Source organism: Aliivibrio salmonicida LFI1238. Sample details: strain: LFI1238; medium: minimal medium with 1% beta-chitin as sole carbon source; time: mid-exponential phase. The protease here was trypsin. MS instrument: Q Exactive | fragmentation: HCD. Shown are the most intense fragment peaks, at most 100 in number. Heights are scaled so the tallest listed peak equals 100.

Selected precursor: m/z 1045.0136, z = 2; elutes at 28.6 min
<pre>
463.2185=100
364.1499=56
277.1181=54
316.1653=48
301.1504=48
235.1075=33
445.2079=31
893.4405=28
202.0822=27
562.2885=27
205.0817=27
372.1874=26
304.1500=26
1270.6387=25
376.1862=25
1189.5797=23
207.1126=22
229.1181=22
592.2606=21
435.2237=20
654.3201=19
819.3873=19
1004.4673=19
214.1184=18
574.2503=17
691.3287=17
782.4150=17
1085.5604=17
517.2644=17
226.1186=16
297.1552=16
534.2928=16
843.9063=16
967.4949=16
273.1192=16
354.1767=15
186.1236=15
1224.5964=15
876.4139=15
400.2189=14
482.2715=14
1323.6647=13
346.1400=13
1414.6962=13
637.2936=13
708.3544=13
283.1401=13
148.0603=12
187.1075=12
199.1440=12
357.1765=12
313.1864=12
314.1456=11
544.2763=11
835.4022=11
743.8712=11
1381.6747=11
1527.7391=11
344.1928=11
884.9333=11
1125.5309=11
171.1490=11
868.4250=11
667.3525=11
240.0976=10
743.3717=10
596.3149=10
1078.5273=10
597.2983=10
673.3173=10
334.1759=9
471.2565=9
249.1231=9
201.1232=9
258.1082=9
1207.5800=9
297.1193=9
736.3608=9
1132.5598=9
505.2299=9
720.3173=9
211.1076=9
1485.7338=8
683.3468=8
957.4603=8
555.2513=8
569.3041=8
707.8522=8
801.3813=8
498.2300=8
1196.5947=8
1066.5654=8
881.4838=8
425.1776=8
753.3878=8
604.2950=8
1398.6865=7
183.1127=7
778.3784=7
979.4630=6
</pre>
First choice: VSFEVEQGQKGPQASNVVGE - 99%
PTMs: none | Theoretical neutral mass: 2088.0124 Da | Backbone bonds with an ion: 17 of 19 | Protein match: Cold shock protein (cspV, B6EP01) | Observed mass: 2088.013 Da
Fragment ions: 148.0603 [y1+] | 171.1490 [int(VV-CO)] | 186.1236 [int(KG)] | 187.1075 [b2+] | 199.1440 [int(VV)] | 201.1232 [int(EV-CO)] | 202.0822 [int(SN)] | 205.0817 [y2+] | 207.1126 [int(SF-CO)] | 211.1076 [int(EV-H2O)] | 214.1184 [int(NV)] | 226.1186 [int(PQ)] | 229.1181 [int(EV)] | 235.1075 [int(SF)] | 240.0976 [int(EQ-H2O)] | 249.1231 [int(FE-CO)] | 258.1082 [int(EQ)] | 273.1192 [int(ASN)] | 277.1181 [int(FE)] | 283.1401 [int(GPQ)] | 297.1552 [int(PQA)] | 301.1504 [int(SNV)] | 304.1500 [y3+] | 313.1864 [int(NVV)] | 314.1456 [int(QGQ)] | 316.1653 [b3-H2O+] | 334.1759 [b3+] | 346.1400 [int(SFE-H2O)] | 354.1767 [int(GPQA)] | 357.1765 [int(VEQ)] | 364.1499 [int(SFE)] | 372.1874 [int(ASNV)] | 376.1862 [int(FEV)] | 400.2189 [int(SNVV)] | 435.2237 [a4+] | 445.2079 [b4-H2O+] | 463.2185 [b4+] | 498.2300 [int(PQASN)] | 505.2299 [int(FEVE)] | 517.2644 [y5+] | 534.2928 [a5+] | 544.2763 [b5-H2O+] | 562.2885 [b5+] | 597.2983 [int(PQASNV)] | 604.2950 [y6+] | 673.3173 [b6-H2O+] | 691.3287 [b6+] | 707.8522 [b13++] | 708.3544 [b13++ isotope] | 743.3717 [b14++] | 743.8712 [b14++ isotope] | 778.3784 [b15-NH3++] | 801.3813 [b7-H2O+] | 819.3873 [b7+] | 843.9063 [b16++] | 876.4139 [b8+] | 884.9333 [b17-NH3++] | 893.4405 [b17++] | 957.4603 [y10+] | 1004.4673 [b9+] | 1085.5604 [y11+] | 1132.5598 [b10+] | 1189.5797 [b11+] | 1196.5947 [y12-NH3+] | 1270.6387 [y13+] | 1381.6747 [y14-NH3+] | 1398.6865 [y14+] | 1414.6962 [b13+] | 1485.7338 [b14+] | 1527.7391 [y15+]